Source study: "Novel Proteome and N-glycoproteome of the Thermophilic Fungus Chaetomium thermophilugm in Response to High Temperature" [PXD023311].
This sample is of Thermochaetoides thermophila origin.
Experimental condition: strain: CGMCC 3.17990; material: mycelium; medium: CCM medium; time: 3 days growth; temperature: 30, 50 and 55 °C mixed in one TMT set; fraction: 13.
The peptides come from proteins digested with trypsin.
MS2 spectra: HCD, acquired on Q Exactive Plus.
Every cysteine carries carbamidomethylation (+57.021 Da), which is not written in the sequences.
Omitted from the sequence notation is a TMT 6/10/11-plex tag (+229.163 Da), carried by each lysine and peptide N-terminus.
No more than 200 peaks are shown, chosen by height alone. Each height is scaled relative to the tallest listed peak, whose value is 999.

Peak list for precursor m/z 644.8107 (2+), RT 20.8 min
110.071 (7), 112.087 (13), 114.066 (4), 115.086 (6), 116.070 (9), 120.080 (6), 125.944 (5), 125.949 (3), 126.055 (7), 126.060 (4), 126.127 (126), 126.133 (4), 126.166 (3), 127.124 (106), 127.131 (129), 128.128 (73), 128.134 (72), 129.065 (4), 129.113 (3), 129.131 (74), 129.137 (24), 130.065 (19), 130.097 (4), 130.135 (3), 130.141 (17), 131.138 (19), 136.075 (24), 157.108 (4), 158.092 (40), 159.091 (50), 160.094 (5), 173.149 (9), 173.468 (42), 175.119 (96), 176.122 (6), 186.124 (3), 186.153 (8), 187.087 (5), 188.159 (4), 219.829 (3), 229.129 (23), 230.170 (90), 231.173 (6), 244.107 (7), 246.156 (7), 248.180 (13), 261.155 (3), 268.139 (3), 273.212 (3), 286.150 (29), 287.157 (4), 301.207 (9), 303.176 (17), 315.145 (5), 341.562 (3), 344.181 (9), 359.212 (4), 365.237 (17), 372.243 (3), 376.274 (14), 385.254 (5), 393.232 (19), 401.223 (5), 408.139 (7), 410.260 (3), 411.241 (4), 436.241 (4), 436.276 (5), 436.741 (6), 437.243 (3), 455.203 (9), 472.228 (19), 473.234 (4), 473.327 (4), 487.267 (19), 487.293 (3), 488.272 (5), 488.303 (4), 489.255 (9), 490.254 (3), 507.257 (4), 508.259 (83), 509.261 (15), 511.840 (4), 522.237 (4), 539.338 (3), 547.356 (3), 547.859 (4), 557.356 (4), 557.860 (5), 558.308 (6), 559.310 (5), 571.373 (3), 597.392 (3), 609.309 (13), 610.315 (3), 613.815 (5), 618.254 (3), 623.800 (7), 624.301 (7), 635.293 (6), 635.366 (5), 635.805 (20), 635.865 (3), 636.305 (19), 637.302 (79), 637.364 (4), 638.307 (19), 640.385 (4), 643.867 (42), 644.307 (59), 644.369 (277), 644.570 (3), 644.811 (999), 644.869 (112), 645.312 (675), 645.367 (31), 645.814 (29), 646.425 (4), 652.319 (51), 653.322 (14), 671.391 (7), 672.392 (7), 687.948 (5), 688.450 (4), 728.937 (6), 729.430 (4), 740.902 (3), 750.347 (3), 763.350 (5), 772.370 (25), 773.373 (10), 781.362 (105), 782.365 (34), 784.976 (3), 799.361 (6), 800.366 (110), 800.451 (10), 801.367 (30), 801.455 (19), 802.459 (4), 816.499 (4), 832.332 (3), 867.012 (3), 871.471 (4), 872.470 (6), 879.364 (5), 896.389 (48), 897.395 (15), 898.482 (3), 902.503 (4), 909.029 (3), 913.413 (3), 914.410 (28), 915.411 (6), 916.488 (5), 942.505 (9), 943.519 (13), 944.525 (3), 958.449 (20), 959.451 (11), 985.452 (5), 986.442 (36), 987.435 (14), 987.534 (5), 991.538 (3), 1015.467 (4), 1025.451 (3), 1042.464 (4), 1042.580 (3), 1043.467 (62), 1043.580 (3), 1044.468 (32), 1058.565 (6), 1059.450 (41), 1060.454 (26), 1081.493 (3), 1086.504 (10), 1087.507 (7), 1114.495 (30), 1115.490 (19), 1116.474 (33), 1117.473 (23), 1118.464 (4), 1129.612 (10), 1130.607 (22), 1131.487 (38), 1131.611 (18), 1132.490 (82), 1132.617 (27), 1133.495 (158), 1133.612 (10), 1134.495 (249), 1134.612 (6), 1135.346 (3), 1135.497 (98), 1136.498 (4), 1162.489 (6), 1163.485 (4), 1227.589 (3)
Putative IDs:
  YDEYWGAR - near certain, 99%
Mods: only the fixed ones
Calculated monoisotopic mass: 1287.6087 Da
Precursor mass error: -1.4 ppm
Matched intensity: 66%
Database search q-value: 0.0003
From protein: Amino acid permease/ SLC12A domain-containing protein (CTHT_0001790, G0RZ58)
Neutral mass: 1287.607 Da
Fragment annotation: 175.119 = y1; 246.156 = y2; 303.176 = y3; 489.255 = y4; 652.319 = y5; 781.362 = y6; 896.389 = y7; 393.232 = b1; 508.259 = b2; 637.302 = b3; 800.366 = b4; 986.442 = b5; 1043.467 = b6; 1114.495 = b7; 157.108 = y1-H2O; 158.092 = y1-NH3; 229.129 = y2-NH3; 286.150 = y3-NH3; 472.228 = y4-NH3; 635.293 = y5-NH3; 763.350 = y6-H2O; 879.364 = y7-NH3; 1025.451 = b6-H2O; 365.237 = a1; 609.309 = a3; 772.370 = a4; 958.449 = a5; 1015.467 = a6; 1086.504 = a7; 635.805 = p-H2O 2+; 644.811 = p 2+; 129.065 = internal-GA; 244.107 = internal-WG; 315.145 = internal-WGA; 408.139 = internal-DEY; 112.087 = immonium R-NH3; 129.113 = immonium R; 136.075 = immonium Y; 159.091 = immonium W; 230.170 = cleaved tag; 126.127 = reporter ion; 126.133 = reporter ion; 127.124 = reporter ion; 127.131 = reporter ion; 128.128 = reporter ion; 128.134 = reporter ion; 129.131 = reporter ion; 129.137 = reporter ion; 130.135 = reporter ion; 130.141 = reporter ion; 131.138 = reporter ion; 160.094 = immonium W M+1; 176.122 = y1 M+1; 231.173 = cleaved tag M+1; 473.234 = y4-NH3 M+1; 490.254 = y4 M+1; 509.261 = b2 M+1; 610.315 = a3 M+1; 636.305 = p-H2O 2+ M+1; 638.307 = b3 M+1; 645.312 = p 2+ M+1; 645.814 = p 2+ M+2; 653.322 = y5 M+1; 773.373 = a4 M+1; 782.365 = y6 M+1; 801.367 = b4 M+1; 897.395 = y7 M+1; 959.451 = a5 M+1; 1044.468 = b6 M+1; 1087.507 = a7 M+1; 1115.490 = b7 M+1
Looks chimeric with: AADAIEAAVAR, charge 2, m/z 643.87; its peaks: 372.243 = b2; 487.267 = b3; 558.308 = b4; 671.391 = b5; 871.471 = b7; 942.505 = b8